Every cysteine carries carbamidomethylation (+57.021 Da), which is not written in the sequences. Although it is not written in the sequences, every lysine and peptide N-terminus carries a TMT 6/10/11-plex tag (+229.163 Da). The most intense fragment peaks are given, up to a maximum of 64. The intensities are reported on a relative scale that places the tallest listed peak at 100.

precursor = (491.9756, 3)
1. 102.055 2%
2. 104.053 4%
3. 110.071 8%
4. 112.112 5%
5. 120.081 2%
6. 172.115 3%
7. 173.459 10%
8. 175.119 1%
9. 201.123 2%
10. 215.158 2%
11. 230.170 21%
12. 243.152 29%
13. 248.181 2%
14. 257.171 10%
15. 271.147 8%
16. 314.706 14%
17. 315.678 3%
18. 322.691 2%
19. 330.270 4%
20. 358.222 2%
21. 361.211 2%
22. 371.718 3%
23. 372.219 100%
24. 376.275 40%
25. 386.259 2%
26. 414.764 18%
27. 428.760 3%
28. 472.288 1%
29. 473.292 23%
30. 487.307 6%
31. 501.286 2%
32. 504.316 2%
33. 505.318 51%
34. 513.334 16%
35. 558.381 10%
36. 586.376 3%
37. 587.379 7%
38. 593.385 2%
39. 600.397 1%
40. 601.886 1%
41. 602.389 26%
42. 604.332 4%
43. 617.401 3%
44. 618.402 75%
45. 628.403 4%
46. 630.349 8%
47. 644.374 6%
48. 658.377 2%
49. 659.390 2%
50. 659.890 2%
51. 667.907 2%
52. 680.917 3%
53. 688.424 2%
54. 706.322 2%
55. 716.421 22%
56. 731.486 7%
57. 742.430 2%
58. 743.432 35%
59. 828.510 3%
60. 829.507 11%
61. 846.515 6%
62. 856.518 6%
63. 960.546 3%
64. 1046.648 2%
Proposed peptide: ERVELLEK
Chance of being right: 75%
Neutral mass: 1472.905 Da
Labelled peaks:
| m/z | ion |
|---|---|
| 372.219 | b4(2+) |
| 618.402 | y3 |
| 505.318 | y2 |
| 376.275 | y1 |
| 743.432 | b4 |
| 230.170 | cleaved tag |
| 731.486 | y4 |
| 487.307 | y2-H2O |
| 856.518 | b5 |
| 586.376 | a3 |
| 828.510 | a5 |
| 428.760 | b5(2+) |
| 102.055 | immonium E |
| 600.397 | y3-H2O |

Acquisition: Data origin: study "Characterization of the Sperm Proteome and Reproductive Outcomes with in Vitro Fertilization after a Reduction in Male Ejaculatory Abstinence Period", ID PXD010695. In terms of species, the sample is from Homo sapiens. Experimental condition: material: sperm from semen; clinical group: normal. enzyme=trypsin. Fragmentation: HCD; instrument: Orbitrap Fusion.